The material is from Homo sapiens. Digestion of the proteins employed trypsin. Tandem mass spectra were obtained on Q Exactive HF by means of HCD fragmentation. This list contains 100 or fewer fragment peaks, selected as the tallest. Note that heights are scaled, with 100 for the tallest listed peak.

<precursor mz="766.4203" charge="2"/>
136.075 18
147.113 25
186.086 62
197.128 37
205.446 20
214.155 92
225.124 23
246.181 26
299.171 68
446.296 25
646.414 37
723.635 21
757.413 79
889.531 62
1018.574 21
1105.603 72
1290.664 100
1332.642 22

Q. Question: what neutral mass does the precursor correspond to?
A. Neutral mass: 1530.826 Da; formula: (m/z − 1.00728) × 2.

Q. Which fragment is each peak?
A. 147.113 y1 +K | 246.181 y2 +V | 446.296 y4 +SL | 646.414 y6 +SL | 889.531 y9 +GSV | 1018.574 y10 +E | 1105.603 y11 +S | 299.171 b3 +QLG | 225.124 b2-17 | 214.155 a2 | 757.413 precursor-18^2+ | 186.086 internal-GQ

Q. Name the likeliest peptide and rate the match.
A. QLGQSEGSVSLSLVK
Confidence: 0.99